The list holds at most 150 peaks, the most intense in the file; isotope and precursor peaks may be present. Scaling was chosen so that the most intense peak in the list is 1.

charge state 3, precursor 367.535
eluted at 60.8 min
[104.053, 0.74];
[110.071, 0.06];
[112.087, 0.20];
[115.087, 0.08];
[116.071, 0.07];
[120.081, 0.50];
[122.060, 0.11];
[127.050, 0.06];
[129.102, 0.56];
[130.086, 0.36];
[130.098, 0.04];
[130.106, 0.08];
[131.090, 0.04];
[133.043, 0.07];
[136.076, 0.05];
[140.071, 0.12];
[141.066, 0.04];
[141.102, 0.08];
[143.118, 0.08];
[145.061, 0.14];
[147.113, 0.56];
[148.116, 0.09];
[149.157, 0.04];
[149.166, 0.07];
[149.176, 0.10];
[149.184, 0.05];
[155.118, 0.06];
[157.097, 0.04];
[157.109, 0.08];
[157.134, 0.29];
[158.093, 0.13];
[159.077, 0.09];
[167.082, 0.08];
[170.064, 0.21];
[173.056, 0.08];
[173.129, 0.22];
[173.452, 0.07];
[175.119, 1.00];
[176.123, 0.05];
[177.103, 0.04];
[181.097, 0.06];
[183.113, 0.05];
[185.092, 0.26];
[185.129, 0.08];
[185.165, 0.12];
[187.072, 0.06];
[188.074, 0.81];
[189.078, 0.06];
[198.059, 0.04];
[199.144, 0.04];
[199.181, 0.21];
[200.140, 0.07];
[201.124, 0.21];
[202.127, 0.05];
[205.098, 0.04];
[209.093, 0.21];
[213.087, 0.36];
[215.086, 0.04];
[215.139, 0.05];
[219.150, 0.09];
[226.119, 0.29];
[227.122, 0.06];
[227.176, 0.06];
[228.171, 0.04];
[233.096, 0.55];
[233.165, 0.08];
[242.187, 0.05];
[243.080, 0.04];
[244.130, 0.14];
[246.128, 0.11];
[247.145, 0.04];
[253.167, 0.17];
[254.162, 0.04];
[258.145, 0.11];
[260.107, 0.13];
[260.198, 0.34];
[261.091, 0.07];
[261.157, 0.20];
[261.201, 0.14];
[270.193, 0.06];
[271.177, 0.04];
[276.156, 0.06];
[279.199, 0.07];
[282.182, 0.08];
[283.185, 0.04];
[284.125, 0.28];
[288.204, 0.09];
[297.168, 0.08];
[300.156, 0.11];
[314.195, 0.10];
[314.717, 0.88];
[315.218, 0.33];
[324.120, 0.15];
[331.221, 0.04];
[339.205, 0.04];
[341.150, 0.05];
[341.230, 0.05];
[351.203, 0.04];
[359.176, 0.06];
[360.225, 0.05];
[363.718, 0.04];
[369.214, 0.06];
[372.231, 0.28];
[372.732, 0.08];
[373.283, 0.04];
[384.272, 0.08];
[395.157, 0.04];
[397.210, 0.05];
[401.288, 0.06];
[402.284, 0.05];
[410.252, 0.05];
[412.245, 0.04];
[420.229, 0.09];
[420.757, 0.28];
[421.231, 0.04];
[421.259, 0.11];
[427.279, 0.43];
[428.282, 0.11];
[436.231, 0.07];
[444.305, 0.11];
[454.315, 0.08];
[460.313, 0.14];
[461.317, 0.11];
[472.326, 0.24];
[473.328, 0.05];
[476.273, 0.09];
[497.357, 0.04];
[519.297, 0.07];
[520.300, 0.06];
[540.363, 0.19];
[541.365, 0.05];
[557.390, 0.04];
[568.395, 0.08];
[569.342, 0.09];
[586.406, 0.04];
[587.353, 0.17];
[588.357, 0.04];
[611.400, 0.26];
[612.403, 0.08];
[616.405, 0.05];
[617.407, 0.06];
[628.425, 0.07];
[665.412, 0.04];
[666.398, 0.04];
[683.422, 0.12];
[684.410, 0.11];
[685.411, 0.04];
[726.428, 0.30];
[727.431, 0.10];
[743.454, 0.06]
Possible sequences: {"MEPDAILRR": "confident, 99%"}
Modified residues: none
Chemical formula: C46H81N15O14S
Calculated monoisotopic mass: 1099.5808 Da
Backbone bonds with an ion: 7 of 8
Precursor neutral mass: 1099.583 Da
Order taken from the database: M1-E2
Peaks accounted for:
175.119 → y1
314.717 → y5(2+)
104.053 → imm(M)
233.096 → a2
427.279 → y3-17
315.218 → y5(2+) M+1
726.428 → y6-17
420.757 → y7(2+)
372.231 → y6(2+)
284.125 → internal PDA
611.400 → y5-17
112.087 → imm(R-17)
540.363 → y4-17
158.093 → y1-17
444.305 → y3
300.156 → internal DAI
421.259 → y7(2+) M+1
428.282 → y3-17 M+1
727.431 → y6-17 M+1
314.195 → y2-17
476.273 → y8-18(2+)
157.109 → y1-18
454.315 → internal AILR
612.403 → y5-17 M+1
372.732 → y6(2+) M+1
628.425 → y5
261.091 → b2
279.199 → y4(2+)
743.454 → y6
176.123 → y1 M+1
397.210 → internal PDAI
541.365 → y4-17 M+1
243.080 → b2-18
557.390 → y4
363.718 → y6-17(2+)
666.398 → internal PDAILR
412.245 → y7-17(2+)
331.221 → y2

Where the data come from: The sample was taken from Fusobacterium nucleatum subsp. nucleatum ATCC 23726. Digestion enzyme: trypsin. Instrument: Orbitrap Fusion, HCD.